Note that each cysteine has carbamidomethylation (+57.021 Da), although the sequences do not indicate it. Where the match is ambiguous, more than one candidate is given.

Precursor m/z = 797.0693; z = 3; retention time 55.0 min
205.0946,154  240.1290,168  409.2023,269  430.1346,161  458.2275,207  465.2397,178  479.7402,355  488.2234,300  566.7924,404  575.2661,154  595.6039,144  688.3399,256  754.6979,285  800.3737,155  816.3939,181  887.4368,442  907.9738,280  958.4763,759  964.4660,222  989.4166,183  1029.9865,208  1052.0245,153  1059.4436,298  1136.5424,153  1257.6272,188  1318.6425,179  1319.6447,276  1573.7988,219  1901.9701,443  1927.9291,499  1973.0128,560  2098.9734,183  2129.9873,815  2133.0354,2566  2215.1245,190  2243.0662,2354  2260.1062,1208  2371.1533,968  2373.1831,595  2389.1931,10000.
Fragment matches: 566.7924 = y10^2+; 1318.6425 = y12; 1573.7988 = y15; 907.9738 = y17^2+; 1901.9701 = y18; 1973.0128 = y19; 2133.0354 = y20; 488.2234 = b4; 575.2661 = b5; 688.3399 = b6; 816.3939 = b7; 887.4368 = b8; 958.4763 = b9; 479.7402 = b9^2+; 1257.6272 = b12; 1927.9291 = b18; 964.4660 = b18^2+; 1029.9865 = b19^2+; 2129.9873 = b20; 2243.0662 = b21; 2389.1931 = prec; 1319.6447 = y12 13C
Interpretation: KQCASLQAAIADAEQRGEMALK, 0.99
Mods: only the fixed ones
Formula: C98H169N31O34S2
Monoisotopic mass: 2388.1890 Da
Error: -1.2 ppm
Intensity explained: 79%
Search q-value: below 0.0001
Protein match: Keratin, type II cytoskeletal 6C (KRT6C, P48668)
Protein's organism: Homo sapiens
Stretches of unproven order: K1-Q2, A11-D12, A13-E18

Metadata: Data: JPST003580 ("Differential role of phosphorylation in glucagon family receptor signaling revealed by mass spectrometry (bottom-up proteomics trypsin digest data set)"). The sample analysed here came from Homo sapiens. The sample: strain: FreeStyle 293-F; material: cells; treatment: glucagon (1-29); dose: 1 µM; time: 10 min. enzyme=trypsin.